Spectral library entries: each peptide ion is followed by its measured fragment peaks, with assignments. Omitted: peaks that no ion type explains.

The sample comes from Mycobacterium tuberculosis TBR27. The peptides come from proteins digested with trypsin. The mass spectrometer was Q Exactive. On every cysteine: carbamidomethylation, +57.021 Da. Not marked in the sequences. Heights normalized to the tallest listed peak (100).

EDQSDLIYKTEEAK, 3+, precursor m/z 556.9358
868.439=100 (y7+)
227.066=79 (b2-H2O+)
129.102=64 (y1-H2O+)
218.150=60 (y2+)
577.282=59 (y5+)
705.373=50 (y6+)
316.150=44 (int. SDL)
648.838=42 (y11++)
704.855=39 (y12-NH3++ 13C)
704.354=37 (y12-NH3++)
355.125=32 (b3-H2O+)
244.093=31 (int. DQ)
491.266=28 (y8++)
147.113=28 (y1+)
434.725=25 (y7++)
981.523=23 (y8+)
547.807=22 (y9++)
605.320=21 (y10++)
130.086=21 (y1-NH3+)
136.076=21 (immonium Y)
201.123=17 (y2-NH3+)
199.180=16 (int. LI-CO)
292.165=15 (int. YK)
229.118=14 (int. DL)
200.140=13 (y2-H2O+)
353.192=12 (y6++)
329.182=11 (y3-H2O+)
559.271=11 (y5-H2O+)
850.432=10 (y7-H2O+)
347.193=10 (y3+)
231.097=9 (int. TE)
217.082=6 (a2+)
476.234=6 (y4+)
203.065=6 (int. SD)
429.235=5 (int. SDLI)
488.234=5 (int. KTEE)
522.261=4 (int. YKTE)
227.176=4 (int. LI)
431.179=4 (int. TEEA)
360.138=3 (int. TEE)
342.204=3 (int. DLI)
216.098=3 (int. QS)
ID confidence: 0.99

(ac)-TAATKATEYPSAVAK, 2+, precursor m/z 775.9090
1036.526=100 (y10+)
572.340=80 (y6+)
286.140=79 (b3+)
197.092=77 (b2-H2O+)
129.102=62 (y1-H2O+)
735.403=58 (y7+)
218.150=52 (y2+)
965.491=52 (y9+)
387.188=48 (b4+)
230.150=36 (int. TK)
864.442=31 (y8+)
147.112=25 (y1+)
238.118=24 (int. PSA-H2O)
215.102=24 (b2+)
317.217=23 (y3+)
816.409=23 (b8+)
1265.667=23 (y12+)
586.314=21 (b6+)
1165.628=20 (y11+ 13C)
173.092=19 (int. AT)
244.129=18 (int. AAT)
136.075=18 (immonium Y)
355.196=18 (int. PSAV)
582.815=17 (y11++)
1164.624=16 (y11+)
979.455=15 (b9+)
130.086=15 (y1-NH3+)
497.268=10 (b5-H2O+)
200.139=10 (y2-H2O+)
766.887=10 (precursor-H2O++)
568.307=9 (b6-H2O+)
980.472=8 (b9+ 13C)
475.288=8 (y5+)
694.338=8 (b14-NH3++)
961.453=8 (b9-H2O+)
947.482=7 (y9-H2O+)
256.128=7 (int. PSA)
687.362=7 (b7+)
226.119=6 (int. AAT-H2O)
145.097=6 (int. AT-CO)
258.144=6 (a3+)
426.231=6 (int. PSAVA)
369.175=6 (b4-H2O+)
301.187=6 (int. ATK)
388.256=6 (y4+)
283.176=5 (int. ATK-H2O)
ID confidence: 0.99

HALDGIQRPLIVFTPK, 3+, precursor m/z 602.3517
244.165=100 (y2+)
209.103=80 (b2+)
181.109=42 (a2+)
657.890=33 (b12++ 13C)
608.353=32 (b11++ 13C)
657.389=31 (b12++)
607.852=29 (b11++)
129.102=27 (y1-H2O+)
226.155=24 (y2-H2O+)
120.081=21 (immonium F)
147.113=20 (y1+)
304.176=20 (b3-H2O+)
551.815=17 (b10++ 13C)
551.313=16 (b10++)
437.214=14 (b4+)
597.017=13 (precursor-NH3+++ 13C)
834.997=13 (y15++ 13C)
345.212=12 (y3+)
798.973=12 (y14++)
130.086=11 (y1-NH3+)
731.430=10 (b13++ 13C)
685.424=10 (y12++ 13C)
596.680=10 (precursor-NH3+++)
730.926=8 (b13++)
834.494=7 (y15++)
684.922=7 (y12++)
474.275=7 (y4-H2O+)
790.970=7 (y14-NH3++ 13C)
825.988=6 (y15-NH3++)
446.241=6 (b8++)
790.470=6 (y14-NH3++)
596.353=3 (precursor-H2O+++)
676.421=3 (y12-H2O++ 13C)
494.234=3 (b5+)
825.490=3 (y15-H2O++)
322.186=3 (b3+)
772.937=3 (b14-NH3++)
914.573=3 (y8+)
675.916=3 (y12-H2O++)
211.143=2 (int. PL)
607.322=2 (b6+)
781.453=2 (b14++)
ID confidence: 0.99

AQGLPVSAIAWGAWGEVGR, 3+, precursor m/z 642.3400
159.091=100 (immonium W)
831.410=94 (y8+)
517.272=87 (y5+)
703.352=60 (y6+)
1017.489=48 (y9+)
257.124=38 (b3+)
774.387=30 (y7+)
331.209=27 (y3+)
200.103=26 (b2+)
1088.525=25 (y10+)
724.398=20 (b8+)
342.214=18 (a4+)
355.197=18 (int. PVSA)
343.666=15 (y6-NH3++)
370.209=15 (b4+)
232.140=15 (y2+)
169.134=14 (int. PV-CO)
460.248=14 (y4+)
183.077=12 (b2-NH3+)
468.282=11 (int. PVSAI)
175.119=11 (y1+)
315.145=10 (int. AWG)
284.160=9 (int. PVS)
539.319=9 (int. PVSAIA)
197.128=8 (int. PV)
244.107=8 (int. WG)
635.348=7 (b7-H2O+)
837.479=7 (b9+)
1201.612=7 (y11+)
266.148=6 (int. PVS-H2O)
653.362=6 (b7+)
908.520=6 (b10+)
314.182=5 (y3-NH3+)
240.098=5 (b3-NH3+)
353.182=3 (b4-NH3+)
706.385=3 (b8-H2O+)
272.160=3 (int. SAI)
157.134=3 (int. AI-CO)
566.325=3 (b6+)
215.114=3 (y2-NH3+)
158.092=2 (y1-NH3+)
373.150=2 (int. WGE)
696.411=2 (a8+)
299.172=2 (int. QGL)
185.129=2 (int. AI)
396.225=2 (int. QGLP)
187.109=2 (int. VS)
254.151=2 (int. SAI-H2O)
268.164=2 (int. GLP)
352.178=2 (y6++)
172.108=2 (a2+)
187.072=2 (int. GE)
386.184=2 (int. AWGA)
186.087=2 (int. QG)
286.138=1 (int. GEV)
129.066=1 (int. GA)
ID confidence: 0.99

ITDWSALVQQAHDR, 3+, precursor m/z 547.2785
754.358=100 (y6+)
159.092=96 (immonium W)
187.144=80 (a2+)
853.426=77 (y7+)
175.119=53 (y1+)
274.119=50 (int. WS)
966.509=49 (y8+)
427.208=44 (y3+)
1125.579=38 (b10-NH3+)
626.303=37 (y5+)
302.114=36 (int. DW)
1124.583=34 (y10+)
737.334=31 (y6-NH3+)
498.244=28 (y4+)
215.139=28 (b2+)
609.278=24 (y5-NH3+)
157.134=15 (int. AL-CO)
290.145=14 (y2+)
272.163=14 (int. SAL)
371.225=14 (int. SALV)
312.156=12 (b3-H2O+)
159.078=11 (int. SA)
371.135=10 (int. DWS-H2O)
519.278=9 (y9++)
460.182=9 (int. DWSA)
369.169=8 (y6-NH3++)
256.111=8 (int. WS-H2O)
562.799=8 (y10++)
197.129=8 (b2-H2O+)
217.081=8 (int. TD)
389.144=7 (int. DWS)
228.132=7 (int. VQ)
185.129=6 (int. AL)
131.081=5 (int. SA-CO)
ID confidence: 0.99